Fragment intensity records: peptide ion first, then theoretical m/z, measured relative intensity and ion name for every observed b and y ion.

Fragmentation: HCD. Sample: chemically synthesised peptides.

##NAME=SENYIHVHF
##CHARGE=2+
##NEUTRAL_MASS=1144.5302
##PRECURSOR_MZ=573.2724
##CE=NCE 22
peak_mz, Relative intensity %, Ion
465.24, 100, y7²⁺
929.46, 93, y7
539.27, 90, y4
490.73, 83, b8²⁺
652.36, 70, y5
217.08, 62, b2
494.19, 44, b4
815.42, 42, y6
331.12, 38, b3
303.15, 31, y2
402.21, 23, y3
166.09, 22, y1
843.40, 21, b7
744.33, 20, b6
529.76, 18, y8²⁺
607.27, 17, b5
980.46, 15, b8

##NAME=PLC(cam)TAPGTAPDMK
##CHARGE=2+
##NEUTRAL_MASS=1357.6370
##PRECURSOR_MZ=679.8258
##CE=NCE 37
peak_mz, Relative intensity %, Ion
816.39, 100, y8
490.23, 98, y4
278.15, 52, y2
211.14, 44, b2
371.17, 30, b3
472.22, 20, b4
561.27, 19, y5
887.43, 18, y9
147.11, 14, y1
798.38, 14, b8
1148.51, 14, y11
719.34, 11, y7
988.48, 11, y10
543.26, 8, b5
662.32, 8, y6
393.18, 7, y3
408.70, 6, y8²⁺
869.42, 5, b9
1261.59, 3, y12

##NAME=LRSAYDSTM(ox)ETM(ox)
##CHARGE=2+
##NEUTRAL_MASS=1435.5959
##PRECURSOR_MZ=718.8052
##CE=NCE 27
peak_mz, Relative intensity %, Ion
267.10, 100, y2
166.05, 96, y1
1170.51, 71, b10
706.35, 55, b6
1041.47, 50, b9
1271.56, 43, b11
894.43, 40, b8
591.32, 33, b5
793.38, 25, b7
636.28, 23, b11²⁺
543.18, 16, y4
585.76, 13, b10²⁺
428.26, 12, b4
396.14, 10, y3
644.23, 10, y5
270.19, 8, b2
521.24, 6, b9²⁺
731.26, 6, y6
846.29, 4, y7
1009.35, 4, y8
357.22, 3, b3
1167.42, 3, y10